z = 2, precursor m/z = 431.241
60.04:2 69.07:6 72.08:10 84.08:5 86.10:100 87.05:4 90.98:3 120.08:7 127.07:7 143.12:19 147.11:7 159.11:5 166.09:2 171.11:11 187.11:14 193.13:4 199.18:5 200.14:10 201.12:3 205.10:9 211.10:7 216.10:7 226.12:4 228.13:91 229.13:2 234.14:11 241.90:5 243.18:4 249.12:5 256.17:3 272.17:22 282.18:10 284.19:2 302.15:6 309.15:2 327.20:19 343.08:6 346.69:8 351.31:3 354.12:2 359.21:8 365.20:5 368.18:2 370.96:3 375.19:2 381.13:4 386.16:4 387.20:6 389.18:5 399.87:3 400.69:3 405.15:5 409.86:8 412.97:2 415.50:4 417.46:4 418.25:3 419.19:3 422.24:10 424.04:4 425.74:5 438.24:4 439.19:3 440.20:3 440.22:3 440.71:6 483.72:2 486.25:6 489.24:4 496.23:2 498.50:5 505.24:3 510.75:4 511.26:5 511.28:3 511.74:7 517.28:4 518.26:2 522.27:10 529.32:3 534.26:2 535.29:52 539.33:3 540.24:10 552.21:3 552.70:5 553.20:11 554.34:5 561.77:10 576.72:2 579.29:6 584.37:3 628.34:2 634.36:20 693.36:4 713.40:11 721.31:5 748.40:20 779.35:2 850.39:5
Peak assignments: y(1) +K 147.11 | y(2) +S 234.14 | y(4) +GF 438.24 | y(5) +P 535.29 | y(6) +V 634.36 | y(7) +N 748.40 | b(2) +IN 228.13 | b(3) +V 327.20 | b(6) +PGF 628.34 | y(5)-H2O 517.28 | y(5)-NH3 518.26 | b(2)-NH3 211.10 | a(2) 200.14 | precursor-H2O++ 422.24 | int GF 205.10 | int PGF 302.15 | int PGFS 389.18 | immonium S 60.04 | immonium V 72.08 | immonium L/I 86.10 | immonium F 120.08
Likeliest peptide: INVPGFSK, 90%
Modified residues: none
Chemical formula: C40H64N10O11
Calculated monoisotopic mass: 860.4756 Da
Share of listed intensity explained: 50%
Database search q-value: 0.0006
Protein: SHSP domain-containing protein (L484_005024, W9RRW7)
Location: 43-50
Observed mass: 860.467 Da
Residues the ladder does not order: G5-F6

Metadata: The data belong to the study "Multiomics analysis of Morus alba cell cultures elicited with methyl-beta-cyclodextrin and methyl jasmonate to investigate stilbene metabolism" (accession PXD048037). The sample was prepared from Morus alba. Sample conditions: material: suspension culture cells; extract: total protein, phenol extraction, tryptic digest; time: 48 h. Protease used: trypsin. The instrument in this experiment was 6550 iFunnel Q-TOF LC/MS; ions were fragmented by CID.